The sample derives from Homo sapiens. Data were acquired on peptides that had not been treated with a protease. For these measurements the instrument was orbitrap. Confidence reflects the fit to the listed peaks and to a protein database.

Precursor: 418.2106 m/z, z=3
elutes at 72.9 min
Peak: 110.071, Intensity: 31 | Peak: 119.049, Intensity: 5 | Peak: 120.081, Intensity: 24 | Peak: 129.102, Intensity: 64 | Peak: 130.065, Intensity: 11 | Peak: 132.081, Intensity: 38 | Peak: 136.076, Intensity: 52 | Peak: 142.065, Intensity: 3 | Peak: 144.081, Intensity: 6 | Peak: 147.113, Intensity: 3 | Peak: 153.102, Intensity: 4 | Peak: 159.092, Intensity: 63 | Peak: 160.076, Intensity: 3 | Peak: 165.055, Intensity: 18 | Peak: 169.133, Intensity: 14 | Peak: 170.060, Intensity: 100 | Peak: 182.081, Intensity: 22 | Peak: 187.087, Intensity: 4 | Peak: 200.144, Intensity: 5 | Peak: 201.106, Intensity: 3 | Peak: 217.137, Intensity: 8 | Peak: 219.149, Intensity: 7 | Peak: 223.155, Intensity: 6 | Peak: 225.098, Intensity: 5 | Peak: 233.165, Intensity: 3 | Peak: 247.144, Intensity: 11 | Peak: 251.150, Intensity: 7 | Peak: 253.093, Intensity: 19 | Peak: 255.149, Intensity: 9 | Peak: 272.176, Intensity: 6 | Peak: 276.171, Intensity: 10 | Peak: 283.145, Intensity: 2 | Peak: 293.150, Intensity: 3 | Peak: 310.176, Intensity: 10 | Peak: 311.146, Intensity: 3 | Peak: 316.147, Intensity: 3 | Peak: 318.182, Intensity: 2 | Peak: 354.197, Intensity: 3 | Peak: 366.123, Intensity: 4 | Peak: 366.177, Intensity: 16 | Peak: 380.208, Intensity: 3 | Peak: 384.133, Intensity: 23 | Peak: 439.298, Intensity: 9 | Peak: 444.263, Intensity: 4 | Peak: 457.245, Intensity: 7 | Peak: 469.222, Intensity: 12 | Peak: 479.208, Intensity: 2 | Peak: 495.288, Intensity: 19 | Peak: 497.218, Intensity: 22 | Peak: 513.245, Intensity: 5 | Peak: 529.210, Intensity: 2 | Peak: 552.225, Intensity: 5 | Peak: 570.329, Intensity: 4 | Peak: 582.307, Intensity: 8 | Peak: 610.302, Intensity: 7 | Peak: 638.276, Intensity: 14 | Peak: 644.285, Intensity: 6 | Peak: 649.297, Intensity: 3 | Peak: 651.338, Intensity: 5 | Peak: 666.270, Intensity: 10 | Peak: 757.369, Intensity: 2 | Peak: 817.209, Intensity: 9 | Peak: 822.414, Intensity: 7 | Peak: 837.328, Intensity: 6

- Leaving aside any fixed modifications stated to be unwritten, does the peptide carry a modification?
  No reportable modification.

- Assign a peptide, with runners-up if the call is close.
    WLMDHIFKY (99%)

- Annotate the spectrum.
  W immonium: 159.092
Y immonium: 136.076
H immonium: 110.071
F immonium: 120.081
int(MDH): 384.133
int(LMDH): 497.218
y1: 182.081
int(DHI): 366.177
y2: 310.176
y6: 822.414
y3: 457.245
a2: 272.176
int(DHIF): 513.245
y4: 570.329
y2-NH3: 293.150
y5^2+: 354.197

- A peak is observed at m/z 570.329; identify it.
  m/z 570.329 is y4: the last 4 residues (IFKY), charge 1+.

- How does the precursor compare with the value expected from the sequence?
  That is an error of -0.9 ppm, since the calculated m/z is 418.2110.

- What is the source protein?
  Acyl-CoA:lysophosphatidylglycerol acyltransferase 1 (LPGAT1, Q92604), residues 126 to 134.